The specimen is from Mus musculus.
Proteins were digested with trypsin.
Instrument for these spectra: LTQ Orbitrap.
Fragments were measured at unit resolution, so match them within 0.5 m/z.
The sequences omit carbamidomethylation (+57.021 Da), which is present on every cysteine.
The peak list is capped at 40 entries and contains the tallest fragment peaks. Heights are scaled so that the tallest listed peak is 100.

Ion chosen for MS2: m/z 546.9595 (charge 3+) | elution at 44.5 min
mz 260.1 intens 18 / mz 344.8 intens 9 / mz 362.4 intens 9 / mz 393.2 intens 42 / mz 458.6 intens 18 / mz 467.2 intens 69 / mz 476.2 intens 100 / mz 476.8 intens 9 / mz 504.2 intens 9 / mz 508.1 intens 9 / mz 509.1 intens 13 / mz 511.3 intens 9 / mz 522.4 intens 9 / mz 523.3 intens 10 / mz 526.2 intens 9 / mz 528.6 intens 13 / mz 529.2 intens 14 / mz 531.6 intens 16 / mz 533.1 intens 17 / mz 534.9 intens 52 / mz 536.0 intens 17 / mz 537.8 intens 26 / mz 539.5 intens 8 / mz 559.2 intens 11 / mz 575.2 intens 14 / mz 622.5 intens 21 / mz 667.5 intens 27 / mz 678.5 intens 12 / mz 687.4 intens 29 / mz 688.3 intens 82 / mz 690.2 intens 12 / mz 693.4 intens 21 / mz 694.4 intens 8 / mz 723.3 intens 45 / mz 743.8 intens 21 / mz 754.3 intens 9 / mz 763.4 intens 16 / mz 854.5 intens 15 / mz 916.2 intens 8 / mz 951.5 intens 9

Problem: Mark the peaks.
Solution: 723.3 = y6, 362.4 = y6++, 854.5 = y7 +M, 951.5 = y8 +P, 476.2 = y8++, 690.2 = y12++, 260.1 = b2 +R[Label:13C(6)]P, 559.2 = b5 +SPD, 688.3 = b6 +E, 344.8 = b6++, 393.2 = b7++ +P, 916.2 = b8 +M, 458.6 = b8++, 509.1 = b9++ +T, 687.4 = b12++ +NLE, 743.8 = b13++ +L, 467.2 = y8-H2O++, 678.5 = b12-H2O++, 622.5 = y5 or b11++

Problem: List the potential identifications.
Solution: R[Label:13C(6)]PSPDEPMTNLELK[Label:13C(6)] 99%